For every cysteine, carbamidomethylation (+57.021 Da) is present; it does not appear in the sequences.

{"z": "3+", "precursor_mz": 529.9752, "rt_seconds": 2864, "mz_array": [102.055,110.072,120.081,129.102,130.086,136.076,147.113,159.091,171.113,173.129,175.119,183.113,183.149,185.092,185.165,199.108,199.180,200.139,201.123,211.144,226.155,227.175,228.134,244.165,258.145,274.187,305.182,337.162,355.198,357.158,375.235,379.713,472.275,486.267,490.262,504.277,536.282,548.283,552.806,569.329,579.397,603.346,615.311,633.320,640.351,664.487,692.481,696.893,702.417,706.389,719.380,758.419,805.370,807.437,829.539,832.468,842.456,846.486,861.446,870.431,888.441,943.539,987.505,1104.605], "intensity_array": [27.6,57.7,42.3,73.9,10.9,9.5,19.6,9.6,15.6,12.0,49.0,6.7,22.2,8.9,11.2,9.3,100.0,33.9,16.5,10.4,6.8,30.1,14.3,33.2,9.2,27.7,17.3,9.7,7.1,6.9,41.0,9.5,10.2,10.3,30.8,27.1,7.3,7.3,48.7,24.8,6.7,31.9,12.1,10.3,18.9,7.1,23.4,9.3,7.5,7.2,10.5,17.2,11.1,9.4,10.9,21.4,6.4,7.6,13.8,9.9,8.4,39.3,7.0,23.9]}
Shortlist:
  LISGLPSLTHPVEPK (prob. 0.99)
Mods: none
Formula: C73H122N18O21
Species: Mus musculus
Peak annotations:
147.113,y_1 +K
244.165,y_2 +P
472.275,y_4 +VE
569.329,y_5 +P
706.389,y_6 +H
807.437,y_7 +T
504.277,y_9++ +SL
1104.605,y_10 +P
552.806,y_10++
227.175,b_2 +LI
129.102,y_1-H2O
130.086,y_1-NH3
226.155,y_2-H2O
355.198,y_3-H2O
199.180,a_2
258.145,internal-ISG
536.282,internal-PSLTH
102.055,Imm-E
110.072,Imm-H

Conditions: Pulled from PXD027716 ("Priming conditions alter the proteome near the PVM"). Sample: Mus musculus. Conditions of this sample: strain: T. gondii ME49 expressing GFP and luciferase; material: bone marrow-derived dendritic cells; treatment: Toxoplasma gondii infection; time: 2 h post-infection. The proteins underwent trypsin digestion. The peptide ions were fragmented by HCD; the mass spectrometer was Q Exactive HF.